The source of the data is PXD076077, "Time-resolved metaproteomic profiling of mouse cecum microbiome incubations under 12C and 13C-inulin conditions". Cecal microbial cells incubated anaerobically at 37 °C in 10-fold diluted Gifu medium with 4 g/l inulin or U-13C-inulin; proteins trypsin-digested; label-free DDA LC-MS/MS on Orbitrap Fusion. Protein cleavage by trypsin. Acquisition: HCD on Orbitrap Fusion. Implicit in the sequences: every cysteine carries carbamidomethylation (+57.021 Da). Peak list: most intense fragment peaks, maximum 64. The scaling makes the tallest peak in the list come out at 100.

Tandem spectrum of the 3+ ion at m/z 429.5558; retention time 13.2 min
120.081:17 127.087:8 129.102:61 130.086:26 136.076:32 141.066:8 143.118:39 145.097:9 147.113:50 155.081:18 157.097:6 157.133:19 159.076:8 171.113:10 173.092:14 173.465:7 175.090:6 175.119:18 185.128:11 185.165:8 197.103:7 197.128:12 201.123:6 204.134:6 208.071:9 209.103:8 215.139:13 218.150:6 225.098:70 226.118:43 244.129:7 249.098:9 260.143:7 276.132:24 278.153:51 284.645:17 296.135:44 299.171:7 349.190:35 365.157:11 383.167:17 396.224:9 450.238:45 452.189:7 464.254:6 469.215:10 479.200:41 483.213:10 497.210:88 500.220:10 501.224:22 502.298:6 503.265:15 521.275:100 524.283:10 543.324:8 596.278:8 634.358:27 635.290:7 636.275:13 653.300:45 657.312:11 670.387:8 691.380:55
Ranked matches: {"SHASNVGIATAMK": "secure, 99%"}
Chemical formula: C53H91N17O18S | Calculated monoisotopic mass: 1285.6449 Da | Error: +0.5 ppm | Matched intensity: 77%
Peak annotations: y1-18 at 129.102 | y1-17 at 130.086 | internal AS-18 at 141.066 | internal GI-28 at 143.118 | internal AT-28 at 145.097 | y1 at 147.113 | internal AT-18 at 155.081 | internal VG at 157.097 | internal IA-28 at 157.133 | internal AS at 159.076 | internal GI at 171.113 | internal AT at 173.092 | internal IA at 185.128 | a2 at 197.103 | internal HA at 209.103 | b2 at 225.098 | internal ATA-18 at 226.118 | internal ATA at 244.129 | y2-18 at 260.143 | y2 at 278.153 | b3 at 296.135 | y3 at 349.190 | b4-18 at 365.157 | b4 at 383.167 | y4 at 450.238 | a5 at 469.215 | b5-18 at 479.200 | b5 at 497.210 | y5-18 at 503.265 | y5 at 521.275 | b6 at 596.278 | y6 at 634.358 | b7-18 at 635.290 | b7-17 at 636.275 | b7 at 653.300 | y7 at 691.380